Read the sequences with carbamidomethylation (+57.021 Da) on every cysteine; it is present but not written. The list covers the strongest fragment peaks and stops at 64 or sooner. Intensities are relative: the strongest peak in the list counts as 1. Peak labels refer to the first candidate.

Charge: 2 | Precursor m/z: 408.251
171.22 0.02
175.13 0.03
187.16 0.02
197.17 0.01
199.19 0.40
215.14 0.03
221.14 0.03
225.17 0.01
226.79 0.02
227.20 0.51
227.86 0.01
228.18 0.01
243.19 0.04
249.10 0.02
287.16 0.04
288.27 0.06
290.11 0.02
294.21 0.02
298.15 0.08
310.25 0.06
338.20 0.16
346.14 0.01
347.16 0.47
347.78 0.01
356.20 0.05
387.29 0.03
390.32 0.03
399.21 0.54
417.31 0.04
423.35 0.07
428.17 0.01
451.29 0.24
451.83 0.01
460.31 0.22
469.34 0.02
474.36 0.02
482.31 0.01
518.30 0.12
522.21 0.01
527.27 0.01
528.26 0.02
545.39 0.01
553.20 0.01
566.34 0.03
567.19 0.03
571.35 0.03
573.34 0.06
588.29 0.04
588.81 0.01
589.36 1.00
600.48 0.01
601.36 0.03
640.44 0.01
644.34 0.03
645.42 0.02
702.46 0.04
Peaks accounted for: y5 (589.36); b2 (227.20); a2 (199.19); y4 (518.30); b3 (298.15); y2 (288.27); y6 (702.46); y3 (417.31); y1 (175.13); y5-H2O (571.35); b5 (528.26)
First choice: LLATELR
Assignment confidence: 0.99
Modifications: none
Formula: C36H66N10O11
Calculated monoisotopic mass: 814.4913 Da
Bond coverage: 6 of 6
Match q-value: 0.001
Neutral mass: 814.487 Da
Order not fixed by the main ion series: none

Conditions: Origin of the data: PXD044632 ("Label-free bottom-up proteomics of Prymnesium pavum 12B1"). Organism of origin: Prymnesium parvum. The sample: strain: 12B1; material: lyophilized cell pellet; extract: tryptic peptides (urea/SDS lysate). Protease used: trypsin. The spectra come from Orbitrap Fusion, and fragmentation was by CID. Low-resolution MS/MS; allow 0.5 m/z on fragment masses.